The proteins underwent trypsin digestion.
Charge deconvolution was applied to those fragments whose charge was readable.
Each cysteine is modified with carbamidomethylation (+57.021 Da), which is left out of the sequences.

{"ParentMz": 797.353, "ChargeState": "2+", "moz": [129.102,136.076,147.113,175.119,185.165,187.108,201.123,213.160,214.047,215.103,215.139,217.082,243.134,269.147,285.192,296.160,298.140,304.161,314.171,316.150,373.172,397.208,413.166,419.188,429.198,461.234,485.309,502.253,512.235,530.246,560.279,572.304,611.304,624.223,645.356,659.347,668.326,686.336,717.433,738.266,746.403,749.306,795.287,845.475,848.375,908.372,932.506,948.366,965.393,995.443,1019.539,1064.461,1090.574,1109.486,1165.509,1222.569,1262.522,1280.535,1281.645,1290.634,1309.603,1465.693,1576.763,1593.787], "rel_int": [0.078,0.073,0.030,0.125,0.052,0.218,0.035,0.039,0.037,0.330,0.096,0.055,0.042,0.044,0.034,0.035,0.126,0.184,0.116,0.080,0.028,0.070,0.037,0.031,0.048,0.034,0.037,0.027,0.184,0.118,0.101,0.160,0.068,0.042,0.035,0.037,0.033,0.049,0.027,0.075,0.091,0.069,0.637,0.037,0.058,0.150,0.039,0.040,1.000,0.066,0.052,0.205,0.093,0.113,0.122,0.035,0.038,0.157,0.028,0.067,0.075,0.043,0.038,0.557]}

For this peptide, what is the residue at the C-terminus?
Arginine (R).

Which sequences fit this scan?
#1 DVVDTVGIGNCCER 0.99

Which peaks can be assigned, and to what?
175.12 [y1]; 187.11 [a2]; 201.12 [int(TV)]; 215.10 [b2]; 217.08 [int(DT)]; 296.16 [b3-H2O]; 298.14 [int(VDT-H2O)]; 304.16 [y2]; 314.17 [b3]; 316.15 [int(VDT)]; 373.17 [int(DTVG)]; 429.20 [b4]; 502.25 [a5]; 512.24 [b5-H2O]; 530.25 [b5]; 611.30 [b6-H2O]; 624.22 [y4]; 668.33 [b7-H2O]; 686.34 [b7]; 738.27 [y5]; 795.29 [y6]; 908.37 [y7]; 948.37 [y8-NH3]; 965.39 [y8]; 1064.46 [y9]; 1165.51 [y10]; 1262.52 [y11-H2O]; 1280.54 [y11]

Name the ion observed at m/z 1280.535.
That peak, m/z 1280.535, is y11: the last 11 residues (DTVGIGNCCER), charge 1+.

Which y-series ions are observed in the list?
y1, y2, y4, y5, y6, y7, y8, y9, y10 and y11.